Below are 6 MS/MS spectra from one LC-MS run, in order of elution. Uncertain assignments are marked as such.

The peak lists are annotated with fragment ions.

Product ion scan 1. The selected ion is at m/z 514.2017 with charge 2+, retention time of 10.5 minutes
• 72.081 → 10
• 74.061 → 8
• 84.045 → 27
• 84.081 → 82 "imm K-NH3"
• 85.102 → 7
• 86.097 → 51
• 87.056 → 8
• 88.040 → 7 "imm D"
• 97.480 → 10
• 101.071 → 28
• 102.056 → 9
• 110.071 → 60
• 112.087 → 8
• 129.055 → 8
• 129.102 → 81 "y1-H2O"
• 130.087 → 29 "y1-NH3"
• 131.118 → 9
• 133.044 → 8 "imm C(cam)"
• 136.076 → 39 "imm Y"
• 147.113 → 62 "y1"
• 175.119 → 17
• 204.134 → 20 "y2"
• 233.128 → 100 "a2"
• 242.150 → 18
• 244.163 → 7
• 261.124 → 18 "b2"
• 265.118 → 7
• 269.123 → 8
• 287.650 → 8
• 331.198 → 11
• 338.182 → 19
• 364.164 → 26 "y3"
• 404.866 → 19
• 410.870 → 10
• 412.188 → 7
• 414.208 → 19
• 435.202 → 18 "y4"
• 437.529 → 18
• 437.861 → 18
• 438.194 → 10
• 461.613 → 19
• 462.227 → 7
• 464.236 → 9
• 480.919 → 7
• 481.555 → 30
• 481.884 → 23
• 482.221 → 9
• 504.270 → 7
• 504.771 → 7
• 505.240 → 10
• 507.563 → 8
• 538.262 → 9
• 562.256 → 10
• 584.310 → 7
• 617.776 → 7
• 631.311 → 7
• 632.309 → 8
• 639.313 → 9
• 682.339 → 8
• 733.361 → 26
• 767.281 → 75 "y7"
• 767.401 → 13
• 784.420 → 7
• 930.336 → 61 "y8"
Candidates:
1) PYGC(cam)DAC(cam)GK (confidence 80%)
2) PYDC(cam)GAC(cam)GK (confidence 5%)

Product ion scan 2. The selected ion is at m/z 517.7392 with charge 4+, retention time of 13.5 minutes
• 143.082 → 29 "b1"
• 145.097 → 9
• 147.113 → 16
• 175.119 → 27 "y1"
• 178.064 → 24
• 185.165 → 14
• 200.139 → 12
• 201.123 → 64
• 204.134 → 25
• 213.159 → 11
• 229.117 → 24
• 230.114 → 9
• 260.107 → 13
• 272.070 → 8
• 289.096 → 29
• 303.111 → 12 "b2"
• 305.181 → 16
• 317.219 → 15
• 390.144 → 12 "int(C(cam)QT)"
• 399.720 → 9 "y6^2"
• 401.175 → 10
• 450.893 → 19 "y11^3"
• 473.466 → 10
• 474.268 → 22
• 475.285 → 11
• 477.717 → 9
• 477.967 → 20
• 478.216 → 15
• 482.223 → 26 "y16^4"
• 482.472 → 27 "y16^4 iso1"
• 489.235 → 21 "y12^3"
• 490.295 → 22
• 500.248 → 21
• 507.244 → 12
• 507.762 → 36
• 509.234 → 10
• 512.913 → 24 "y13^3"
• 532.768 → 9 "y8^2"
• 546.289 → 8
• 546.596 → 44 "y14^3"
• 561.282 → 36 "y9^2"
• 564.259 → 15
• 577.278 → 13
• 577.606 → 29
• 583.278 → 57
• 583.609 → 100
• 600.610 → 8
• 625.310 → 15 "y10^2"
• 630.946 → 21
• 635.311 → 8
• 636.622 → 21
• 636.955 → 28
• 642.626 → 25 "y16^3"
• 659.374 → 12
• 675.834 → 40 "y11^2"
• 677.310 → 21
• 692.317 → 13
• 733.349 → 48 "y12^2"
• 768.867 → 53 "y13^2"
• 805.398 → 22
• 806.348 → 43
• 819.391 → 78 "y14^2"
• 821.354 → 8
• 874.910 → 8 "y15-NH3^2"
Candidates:
1) (carb)-VC(cam)QTADTQGHEHQTTRR (confidence 99%)

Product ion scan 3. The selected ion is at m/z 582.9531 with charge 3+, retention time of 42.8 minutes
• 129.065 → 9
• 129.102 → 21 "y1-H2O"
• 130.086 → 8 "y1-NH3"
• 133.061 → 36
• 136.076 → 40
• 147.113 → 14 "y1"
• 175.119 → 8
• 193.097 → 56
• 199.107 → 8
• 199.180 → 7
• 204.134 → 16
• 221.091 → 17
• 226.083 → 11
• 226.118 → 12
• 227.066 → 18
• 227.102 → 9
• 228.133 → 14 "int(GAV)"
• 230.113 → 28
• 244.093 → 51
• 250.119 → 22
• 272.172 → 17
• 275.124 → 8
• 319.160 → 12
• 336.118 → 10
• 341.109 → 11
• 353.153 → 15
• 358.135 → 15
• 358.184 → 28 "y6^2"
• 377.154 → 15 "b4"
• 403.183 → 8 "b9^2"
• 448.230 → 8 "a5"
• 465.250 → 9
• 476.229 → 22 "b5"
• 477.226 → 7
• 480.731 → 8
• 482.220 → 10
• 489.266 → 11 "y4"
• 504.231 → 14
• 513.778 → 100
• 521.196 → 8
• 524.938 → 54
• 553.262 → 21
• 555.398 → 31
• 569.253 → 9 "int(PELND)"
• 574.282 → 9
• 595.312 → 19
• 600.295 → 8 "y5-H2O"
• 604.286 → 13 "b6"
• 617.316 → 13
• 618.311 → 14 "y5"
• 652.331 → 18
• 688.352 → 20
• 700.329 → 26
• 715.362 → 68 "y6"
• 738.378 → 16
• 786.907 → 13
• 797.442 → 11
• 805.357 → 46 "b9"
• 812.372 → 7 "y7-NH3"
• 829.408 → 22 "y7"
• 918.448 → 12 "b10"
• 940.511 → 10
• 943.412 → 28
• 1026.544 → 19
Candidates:
1) (pyro)-QHGAVQSGGLNPELNDK (confidence 99%)

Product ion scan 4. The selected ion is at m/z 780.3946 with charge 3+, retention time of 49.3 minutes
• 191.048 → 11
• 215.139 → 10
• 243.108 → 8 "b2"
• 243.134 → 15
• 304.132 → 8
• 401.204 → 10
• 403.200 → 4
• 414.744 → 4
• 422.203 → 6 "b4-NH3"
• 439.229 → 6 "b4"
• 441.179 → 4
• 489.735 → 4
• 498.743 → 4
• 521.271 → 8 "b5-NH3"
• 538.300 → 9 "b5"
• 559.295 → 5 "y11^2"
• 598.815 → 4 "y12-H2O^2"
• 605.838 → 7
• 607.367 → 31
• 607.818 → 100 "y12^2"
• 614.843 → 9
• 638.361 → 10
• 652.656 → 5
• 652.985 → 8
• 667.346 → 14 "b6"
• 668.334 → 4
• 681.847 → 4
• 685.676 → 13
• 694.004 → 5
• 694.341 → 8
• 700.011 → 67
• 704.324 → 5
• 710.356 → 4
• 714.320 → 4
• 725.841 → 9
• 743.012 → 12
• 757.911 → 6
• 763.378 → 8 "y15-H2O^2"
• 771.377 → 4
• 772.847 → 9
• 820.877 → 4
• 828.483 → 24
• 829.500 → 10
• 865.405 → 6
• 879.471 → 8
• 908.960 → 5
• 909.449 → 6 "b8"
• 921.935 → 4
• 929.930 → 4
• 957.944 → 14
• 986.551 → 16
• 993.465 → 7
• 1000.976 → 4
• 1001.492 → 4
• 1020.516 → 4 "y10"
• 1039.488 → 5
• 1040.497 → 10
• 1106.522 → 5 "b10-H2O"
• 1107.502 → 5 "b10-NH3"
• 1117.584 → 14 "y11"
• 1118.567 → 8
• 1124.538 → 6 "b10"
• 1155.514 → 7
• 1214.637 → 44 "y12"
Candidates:
1) QNPVVEQNSQPPSGLSSNQLSK via the M+1 peak (confidence 90%)

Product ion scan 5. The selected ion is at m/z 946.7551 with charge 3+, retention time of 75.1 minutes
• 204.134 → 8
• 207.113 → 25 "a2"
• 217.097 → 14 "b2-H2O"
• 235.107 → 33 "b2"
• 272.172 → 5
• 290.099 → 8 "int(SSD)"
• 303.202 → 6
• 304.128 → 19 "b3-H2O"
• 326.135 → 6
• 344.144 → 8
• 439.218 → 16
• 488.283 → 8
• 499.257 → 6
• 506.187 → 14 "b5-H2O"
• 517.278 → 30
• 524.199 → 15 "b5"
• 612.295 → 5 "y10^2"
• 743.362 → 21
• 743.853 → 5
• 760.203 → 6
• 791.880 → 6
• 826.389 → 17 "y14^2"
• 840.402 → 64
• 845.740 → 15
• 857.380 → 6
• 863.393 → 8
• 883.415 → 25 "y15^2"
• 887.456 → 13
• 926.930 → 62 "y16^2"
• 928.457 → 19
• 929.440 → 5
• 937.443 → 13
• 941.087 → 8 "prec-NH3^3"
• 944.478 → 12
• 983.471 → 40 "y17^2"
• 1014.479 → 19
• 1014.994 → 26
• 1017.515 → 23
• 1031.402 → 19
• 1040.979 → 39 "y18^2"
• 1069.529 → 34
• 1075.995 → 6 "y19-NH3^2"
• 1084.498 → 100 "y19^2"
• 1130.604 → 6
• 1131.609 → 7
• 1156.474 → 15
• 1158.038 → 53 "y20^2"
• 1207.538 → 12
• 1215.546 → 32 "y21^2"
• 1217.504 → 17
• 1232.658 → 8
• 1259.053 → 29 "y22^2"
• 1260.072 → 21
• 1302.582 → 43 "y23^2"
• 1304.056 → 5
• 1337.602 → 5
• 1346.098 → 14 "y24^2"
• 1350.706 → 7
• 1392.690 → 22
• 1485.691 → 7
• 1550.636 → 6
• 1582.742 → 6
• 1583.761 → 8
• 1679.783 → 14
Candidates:
1) FSSSDFSDLSNGEELQETC(cam)SSSLRR (confidence 99%)

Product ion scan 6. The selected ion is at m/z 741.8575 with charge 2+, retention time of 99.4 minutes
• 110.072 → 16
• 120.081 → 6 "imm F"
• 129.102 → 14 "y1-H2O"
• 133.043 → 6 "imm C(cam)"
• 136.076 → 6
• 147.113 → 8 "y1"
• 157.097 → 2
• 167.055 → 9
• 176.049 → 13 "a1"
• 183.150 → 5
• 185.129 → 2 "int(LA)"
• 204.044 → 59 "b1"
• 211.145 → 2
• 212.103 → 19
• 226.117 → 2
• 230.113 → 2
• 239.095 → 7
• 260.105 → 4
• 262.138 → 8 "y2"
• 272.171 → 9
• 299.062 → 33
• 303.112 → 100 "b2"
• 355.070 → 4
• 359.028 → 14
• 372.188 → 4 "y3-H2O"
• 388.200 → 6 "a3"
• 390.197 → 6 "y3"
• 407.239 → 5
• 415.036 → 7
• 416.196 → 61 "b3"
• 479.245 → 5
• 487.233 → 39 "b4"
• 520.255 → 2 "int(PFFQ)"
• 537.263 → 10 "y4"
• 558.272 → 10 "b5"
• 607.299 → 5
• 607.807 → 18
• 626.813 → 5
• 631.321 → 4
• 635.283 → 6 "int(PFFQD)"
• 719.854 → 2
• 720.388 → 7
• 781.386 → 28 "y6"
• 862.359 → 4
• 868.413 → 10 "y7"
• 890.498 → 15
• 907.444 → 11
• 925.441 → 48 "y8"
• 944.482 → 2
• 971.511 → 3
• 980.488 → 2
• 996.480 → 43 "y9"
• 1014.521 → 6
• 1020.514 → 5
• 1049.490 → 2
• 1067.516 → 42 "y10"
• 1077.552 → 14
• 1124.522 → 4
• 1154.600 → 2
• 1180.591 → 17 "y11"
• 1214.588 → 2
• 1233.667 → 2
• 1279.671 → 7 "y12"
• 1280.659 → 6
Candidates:
1) (carb)-C(cam)VLAAGSPFFQDK (confidence 99%)

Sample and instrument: Species sampled: Homo sapiens. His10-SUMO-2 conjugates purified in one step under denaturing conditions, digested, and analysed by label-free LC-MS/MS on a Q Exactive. Experimental condition: strain: U2OS; treatment: untreated; time: 0 h; extract: His10-SUMO-2 conjugate purification (denaturing). Proteins were digested with trypsin. Fragmentation technique: HCD.